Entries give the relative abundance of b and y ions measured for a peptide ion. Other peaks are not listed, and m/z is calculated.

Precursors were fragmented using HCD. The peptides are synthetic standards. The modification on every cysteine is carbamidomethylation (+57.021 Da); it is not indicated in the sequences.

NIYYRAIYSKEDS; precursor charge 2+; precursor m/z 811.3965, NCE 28
- 106.050 30 "y_1"
- 221.077 20 "y_2"
- 228.134 280 "b_2"
- 350.119 50 "y_3"
- 391.198 100 "b_3"
- 478.214 170 "y_4"
- 554.261 20 "b_4"
- 565.246 250 "y_5"
- 616.301 20 "y_10 2+"
- 636.840 40 "b_10 2+"
- 697.833 220 "y_11 2+"
- 701.362 709 "b_11 2+"
- 710.362 80 "b_5"
- 728.310 190 "y_6"
- 754.375 60 "y_12 2+"
- 758.875 999 "b_12 2+"
- 781.399 60 "b_6"
- 841.394 30 "y_7"
- 894.483 390 "b_7"
- 912.431 20 "y_8"
- 1057.547 400 "b_8"
- 1068.532 40 "y_9"
- 1144.579 280 "b_9"
- 1231.595 100 "y_10"
- 1272.674 150 "b_10"
- 1394.659 230 "y_11"

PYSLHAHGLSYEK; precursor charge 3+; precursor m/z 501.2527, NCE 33
- 147.113 962 "y_1"
- 261.123 391 "b_2"
- 276.155 340 "y_2"
- 299.653 224 "b_5 2+"
- 320.171 165 "y_5 2+"
- 335.171 22 "b_6 2+"
- 348.155 293 "b_3"
- 403.701 57 "b_7 2+"
- 417.211 450 "y_7 2+"
- 432.212 228 "b_8 2+"
- 439.219 272 "y_3"
- 452.730 136 "y_8 2+"
- 461.239 89 "b_4"
- 488.754 159 "b_9 2+"
- 521.259 956 "y_9 2+"
- 526.251 472 "y_4"
- 532.270 316 "b_10 2+"
- 577.801 292 "y_10 2+"
- 598.298 153 "b_5"
- 613.801 34 "b_11 2+"
- 621.317 812 "y_11 2+"
- 639.335 131 "y_5"
- 669.336 159 "b_6"
- 696.356 999 "y_6"
- 702.849 987 "y_12 2+"
- 806.394 42 "b_7"
- 833.415 921 "y_7"
- 863.416 55 "b_8"
- 904.452 955 "y_8"
- 976.500 60 "b_9"
- 1041.511 324 "y_9"
- 1063.532 73 "b_10"
- 1154.595 48 "y_10"
- 1226.595 22 "b_11"
- 1241.627 21 "y_11"

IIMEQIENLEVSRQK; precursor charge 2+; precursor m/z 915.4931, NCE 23
- 227.175 180 "b_2"
- 275.171 90 "y_2"
- 487.258 110 "b_4"
- 518.305 380 "y_4"
- 615.317 300 "b_5"
- 617.373 180 "y_5"
- 672.367 120 "y_11 2+"
- 728.401 260 "b_6"
- 746.416 180 "y_6"
- 802.409 999 "y_13 2+"
- 973.543 340 "y_8"
- 1084.571 180 "b_9"
- 1102.585 539 "y_9"
- 1213.613 110 "b_10"
- 1215.669 310 "y_10"

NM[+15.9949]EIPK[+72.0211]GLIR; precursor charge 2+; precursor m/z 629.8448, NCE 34
- 175.119 999 "y_1"
- 262.086 175 "b_2"
- 288.203 23 "y_2"
- 378.242 51 "y_6 2+"
- 391.128 175 "b_3"
- 458.309 32 "y_4"
- 504.212 11 "b_4"
- 658.425 23 "y_5"
- 755.477 728 "y_6"
- 868.561 130 "y_7"
- 997.604 179 "y_8"
- 1144.639 9 "y_9"

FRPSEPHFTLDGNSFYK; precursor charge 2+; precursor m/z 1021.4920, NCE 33
- 147.113 225 "y_1"
- 304.177 501 "b_2"
- 310.176 651 "y_2"
- 457.245 332 "y_3"
- 488.262 121 "b_4"
- 544.277 309 "y_4"
- 550.270 236 "b_9 2+"
- 617.304 999 "b_5"
- 664.325 505 "b_11 2+"
- 664.817 184 "y_11 2+"
- 692.836 181 "b_12 2+"
- 715.341 723 "y_6"
- 749.857 560 "b_13 2+"
- 793.373 925 "b_14 2+"
- 830.368 222 "y_7"
- 851.416 577 "b_7"
- 866.908 236 "b_15 2+"
- 943.452 129 "y_8"
- 948.439 337 "b_16 2+"
- 998.484 437 "b_8"
- 1044.500 307 "y_9"
- 1099.532 87 "b_9"
- 1191.568 198 "y_10"
- 1212.616 228 "b_10"
- 1327.643 899 "b_11"
- 1328.627 409 "y_11"
- 1425.680 330 "y_12"
- 1498.707 267 "b_13"
- 1732.808 144 "b_15"
- 1738.807 166 "y_15"

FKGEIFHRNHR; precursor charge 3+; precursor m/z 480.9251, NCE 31
- 175.119 70 "y_1"
- 276.171 20 "b_2"
- 426.221 90 "y_3"
- 433.728 20 "y_6 2+"
- 490.270 60 "y_7 2+"
- 554.792 30 "y_8 2+"
- 583.302 999 "y_9 2+"
- 647.350 200 "y_10 2+"

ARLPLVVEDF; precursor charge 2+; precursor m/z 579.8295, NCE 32
- 166.086 509 "y_1"
- 228.146 50 "b_2"
- 281.113 350 "y_2"
- 325.721 30 "b_6 2+"
- 341.230 60 "b_3"
- 375.255 40 "b_7 2+"
- 410.156 40 "y_3"
- 509.224 10 "y_4"
- 551.366 300 "b_5"
- 650.435 999 "b_6"
- 749.503 519 "b_7"
- 878.546 440 "b_8"
- 993.573 350 "b_9"

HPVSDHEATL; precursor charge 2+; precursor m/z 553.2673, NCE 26
- 132.102 20 "y_1"
- 233.150 250 "y_2"
- 235.119 220 "b_2"
- 304.187 30 "y_3"
- 337.156 120 "b_6 2+"
- 401.678 549 "b_7 2+"
- 437.196 999 "b_8 2+"
- 484.738 370 "y_9 2+"
- 487.720 779 "b_9 2+"
- 536.246 110 "b_5"
- 570.288 30 "y_5"
- 673.305 100 "b_6"
- 772.347 60 "y_7"
- 802.348 60 "b_7"
- 871.416 120 "y_8"
- 873.385 140 "b_8"
- 968.468 320 "y_9"

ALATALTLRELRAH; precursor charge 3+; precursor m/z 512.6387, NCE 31
- 156.077 130 "y_1"
- 185.128 190 "b_2"
- 256.166 30 "b_3"
- 496.299 10 "y_4"
- 498.291 20 "y_8 2+"
- 554.833 60 "y_9 2+"
- 590.352 130 "y_10 2+"
- 640.875 320 "y_11 2+"
- 676.394 999 "y_12 2+"
- 732.936 40 "y_13 2+"

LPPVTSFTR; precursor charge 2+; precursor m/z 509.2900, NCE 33
- 175.119 119 "y_1"
- 211.144 118 "b_2"
- 276.167 11 "y_2"
- 404.222 152 "y_7 2+"
- 423.235 15 "y_3"
- 452.748 452 "y_8 2+"
- 510.267 22 "y_4"
- 611.315 167 "y_5"
- 710.383 90 "y_6"
- 807.436 999 "y_7"
- 904.489 36 "y_8"

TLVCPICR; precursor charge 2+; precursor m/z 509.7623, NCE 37
- 175.119 130 "y_1"
- 215.139 739 "b_2"
- 273.147 70 "y_4 2+"
- 314.207 70 "b_3"
- 335.150 90 "y_2"
- 353.162 80 "y_5 2+"
- 448.234 70 "y_3"
- 545.286 999 "y_4"
- 705.317 809 "y_5"
- 804.385 849 "y_6"
- 917.470 20 "y_7"

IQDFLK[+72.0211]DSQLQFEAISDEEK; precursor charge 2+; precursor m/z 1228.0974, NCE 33
- 147.113 283 "y_1"
- 242.150 489 "b_2"
- 276.155 234 "y_2"
- 357.177 999 "b_3"
- 504.245 513 "b_4"
- 607.257 889 "y_5"
- 720.341 297 "y_6"
- 791.378 601 "y_7"
- 920.421 307 "y_8"
- 1067.489 518 "y_9"
- 1195.548 291 "y_10"
- 1308.632 217 "y_11"
- 1638.749 232 "y_14"

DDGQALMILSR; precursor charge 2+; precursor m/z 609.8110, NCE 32
- 175.119 130 "y_1"
- 231.061 350 "b_2"
- 262.151 190 "y_2"
- 288.083 100 "b_3"
- 375.235 300 "y_3"
- 416.141 110 "b_4"
- 487.178 160 "b_5"
- 488.319 380 "y_4"
- 600.262 40 "b_6"
- 619.360 839 "y_5"
- 731.303 20 "b_7"
- 732.444 779 "y_6"
- 803.481 999 "y_7"
- 931.539 60 "y_8"
- 988.561 120 "y_9"

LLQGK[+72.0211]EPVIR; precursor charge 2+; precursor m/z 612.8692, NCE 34
- 175.119 331 "y_1"
- 227.175 142 "b_2"
- 288.203 71 "y_2"
- 355.234 54 "b_3"
- 387.271 14 "y_3"
- 407.245 15 "y_6 2+"
- 412.255 13 "b_4"
- 484.324 612 "y_4"
- 499.785 41 "y_8 2+"
- 556.327 21 "y_9 2+"
- 613.367 332 "y_5"
- 813.483 127 "y_6"
- 870.504 999 "y_7"
- 998.563 583 "y_8"
- 1111.647 49 "y_9"